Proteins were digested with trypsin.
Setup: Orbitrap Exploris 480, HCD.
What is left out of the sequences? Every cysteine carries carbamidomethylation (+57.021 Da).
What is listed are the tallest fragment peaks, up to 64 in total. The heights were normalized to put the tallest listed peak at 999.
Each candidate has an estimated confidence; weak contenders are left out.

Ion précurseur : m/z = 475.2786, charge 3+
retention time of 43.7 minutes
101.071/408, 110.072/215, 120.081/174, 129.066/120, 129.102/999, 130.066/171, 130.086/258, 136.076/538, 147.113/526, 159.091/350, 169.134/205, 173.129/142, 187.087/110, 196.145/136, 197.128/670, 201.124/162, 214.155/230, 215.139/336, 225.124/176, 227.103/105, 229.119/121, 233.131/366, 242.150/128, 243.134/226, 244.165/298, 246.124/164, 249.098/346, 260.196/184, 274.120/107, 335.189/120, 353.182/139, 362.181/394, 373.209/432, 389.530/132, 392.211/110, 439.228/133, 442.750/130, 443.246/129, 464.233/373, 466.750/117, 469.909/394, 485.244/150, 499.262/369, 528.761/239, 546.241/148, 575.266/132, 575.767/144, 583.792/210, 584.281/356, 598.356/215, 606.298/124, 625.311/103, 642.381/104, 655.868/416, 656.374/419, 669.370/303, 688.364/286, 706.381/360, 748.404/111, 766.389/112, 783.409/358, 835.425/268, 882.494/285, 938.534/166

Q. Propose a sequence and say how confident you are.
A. LDGKKPEIGIPEK (0.99)

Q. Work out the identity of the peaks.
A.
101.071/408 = none, 110.072/215 = none, 120.081/174 = none, 129.066/120 = none, 129.102/999 = y1-H2O, 130.066/171 = none, 130.086/258 = y1-NH3, 136.076/538 = none, 147.113/526 = y1, 159.091/350 = none, 169.134/205 = none, 173.129/142 = none, 187.087/110 = none, 196.145/136 = none, 197.128/670 = none, 201.124/162 = a2, 214.155/230 = none, 215.139/336 = none, 225.124/176 = none, 227.103/105 = none, 229.119/121 = b2, 233.131/366 = none, 242.150/128 = none, 243.134/226 = none, 244.165/298 = none, 246.124/164 = none, 249.098/346 = none, 260.196/184 = none, 274.120/107 = none, 335.189/120 = none, 353.182/139 = none, 362.181/394 = none, 373.209/432 = y3, 389.530/132 = none, 392.211/110 = none, 439.228/133 = none, 442.750/130 = none, 443.246/129 = none, 464.233/373 = none, 466.750/117 = none, 469.909/394 = none, 485.244/150 = none, 499.262/369 = none, 528.761/239 = none, 546.241/148 = none, 575.266/132 = none, 575.767/144 = none, 583.792/210 = none, 584.281/356 = none, 598.356/215 = y11++, 606.298/124 = none, 625.311/103 = none, 642.381/104 = none, 655.868/416 = y12++, 656.374/419 = y12++ iso1, 669.370/303 = none, 688.364/286 = none, 706.381/360 = none, 748.404/111 = none, 766.389/112 = none, 783.409/358 = none, 835.425/268 = none, 882.494/285 = y8, 938.534/166 = b9

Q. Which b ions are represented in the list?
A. b2 and b9.

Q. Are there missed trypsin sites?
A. Cleavage did not occur after K4; the total is 1.